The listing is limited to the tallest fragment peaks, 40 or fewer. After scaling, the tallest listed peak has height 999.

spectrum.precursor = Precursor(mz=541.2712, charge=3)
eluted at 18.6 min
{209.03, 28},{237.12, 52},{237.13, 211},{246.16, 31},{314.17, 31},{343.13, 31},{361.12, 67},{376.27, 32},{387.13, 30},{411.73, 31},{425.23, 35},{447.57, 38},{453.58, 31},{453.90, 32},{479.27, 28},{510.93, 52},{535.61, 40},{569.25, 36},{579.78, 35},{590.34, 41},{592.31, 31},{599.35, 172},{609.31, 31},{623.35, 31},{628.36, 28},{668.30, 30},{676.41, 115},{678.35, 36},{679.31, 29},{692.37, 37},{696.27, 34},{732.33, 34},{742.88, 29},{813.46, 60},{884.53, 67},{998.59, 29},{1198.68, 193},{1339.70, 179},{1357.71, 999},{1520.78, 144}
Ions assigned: 676.41 is y6; 813.46 is y7 +H; 1357.71 is y12; 1520.78 is y13 +Y; 1339.70 is y12-H2O; 314.17 is internal AEI
Peptide: TYC(cam)AEIAHNVSTKK (prob. 0.90)
Mods: carbamidomethylation on C3
Mass error: -0.8 ppm
Matched intensity: 48%
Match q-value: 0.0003
Source protein: Large ribosomal subunit protein eL32z (RPL32A, P49211)
Species: Arabidopsis thaliana
Measured neutral mass: 1620.792 Da
Residues the ladder does not order: C3-A7, N9-K14

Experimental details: Species sampled: Arabidopsis thaliana. Enzyme: trypsin. Spectra were acquired by CID fragmentation; the instrument was timsTOF Pro.